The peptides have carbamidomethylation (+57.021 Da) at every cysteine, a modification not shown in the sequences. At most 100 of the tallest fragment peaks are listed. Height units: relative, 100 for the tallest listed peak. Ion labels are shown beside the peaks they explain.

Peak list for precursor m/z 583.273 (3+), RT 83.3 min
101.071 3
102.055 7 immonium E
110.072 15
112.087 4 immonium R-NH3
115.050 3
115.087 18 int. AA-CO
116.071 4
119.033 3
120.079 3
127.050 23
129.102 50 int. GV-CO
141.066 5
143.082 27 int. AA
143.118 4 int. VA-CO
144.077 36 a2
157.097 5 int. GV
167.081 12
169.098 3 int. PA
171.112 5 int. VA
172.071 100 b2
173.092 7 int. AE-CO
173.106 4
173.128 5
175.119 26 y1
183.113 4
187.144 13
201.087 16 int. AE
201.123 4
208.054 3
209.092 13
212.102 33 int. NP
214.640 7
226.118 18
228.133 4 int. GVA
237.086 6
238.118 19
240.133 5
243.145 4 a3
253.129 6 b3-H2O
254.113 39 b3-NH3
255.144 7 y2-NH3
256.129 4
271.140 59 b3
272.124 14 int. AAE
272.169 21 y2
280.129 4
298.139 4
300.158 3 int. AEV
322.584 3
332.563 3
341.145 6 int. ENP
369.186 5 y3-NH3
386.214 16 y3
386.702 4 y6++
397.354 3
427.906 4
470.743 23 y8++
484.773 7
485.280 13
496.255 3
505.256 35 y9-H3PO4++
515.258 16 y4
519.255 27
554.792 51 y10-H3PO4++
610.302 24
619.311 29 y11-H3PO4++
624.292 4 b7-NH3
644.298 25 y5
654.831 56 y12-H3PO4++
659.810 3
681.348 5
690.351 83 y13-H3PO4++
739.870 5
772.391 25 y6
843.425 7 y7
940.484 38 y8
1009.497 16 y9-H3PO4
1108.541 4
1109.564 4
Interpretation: NGVAAEVS[+79.9663]PAKEENPR
ID confidence: 0.99
Alternatives: -
Mods: phosphorylation on S8; Elemental formula: C69H115N22O29P; Monoisotopic mass: 1746.7938 Da; Source protein: HIRA-interacting protein 3 (HIRIP3, Q9BW71); Position in protein: 118-133; Residues the ladder does not order: N1-G2, A4-S8

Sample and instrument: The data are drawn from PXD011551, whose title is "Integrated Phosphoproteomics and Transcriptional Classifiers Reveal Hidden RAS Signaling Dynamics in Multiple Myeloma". Sample species: Homo sapiens. Experimental condition: health: multiple myeloma; strain: AMO-1; extract: phosphopeptide enrichment (Fe3+-IMAC). Protein digestion was performed with trypsin. Precursors were fragmented using HCD; instrument: Q Exactive Plus.